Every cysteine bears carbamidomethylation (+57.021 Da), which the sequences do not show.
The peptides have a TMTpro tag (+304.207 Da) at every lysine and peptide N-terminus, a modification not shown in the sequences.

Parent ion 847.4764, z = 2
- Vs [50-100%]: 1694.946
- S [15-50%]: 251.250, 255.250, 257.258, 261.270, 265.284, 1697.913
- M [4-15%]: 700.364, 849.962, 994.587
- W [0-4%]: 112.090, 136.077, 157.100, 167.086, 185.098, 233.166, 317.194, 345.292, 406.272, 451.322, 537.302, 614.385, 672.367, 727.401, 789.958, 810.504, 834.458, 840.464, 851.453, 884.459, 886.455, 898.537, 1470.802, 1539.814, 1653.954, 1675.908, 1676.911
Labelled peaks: 700.364 b3, 994.587 y6, 810.504 y4, 136.077 imm Y, 537.302 b2, 884.459 b5, 672.367 a3, 451.322 y1, 614.385 y2
Peptide: TMYPSPVYK
Match probability: 90%
PTMs: only the fixed ones
Formula: C67[13C]14H126N12[15N]4O20S
Calculated mass: 1692.9406 Da
Backbone bonds with an ion: 5 of 8
Protein match: Elongator complex protein 1 (Elp1, G3H9F5)
Protein's organism: Cricetulus griseus
Order not fixed by the main ion series: T1-M2, P4-S5, P6-V7

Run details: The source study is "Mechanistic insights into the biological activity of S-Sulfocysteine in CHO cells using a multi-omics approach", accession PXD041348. Species sampled: Cricetulus griseus. Conditions of this sample: run type: fraction series; strain: CHO-K1 GS; material: cells; extract: tryptic peptides, high pH reversed-phase fraction; fraction: fraction 4. The digesting enzyme was trypsin. The experiment used timsTOF Pro as its mass spectrometer.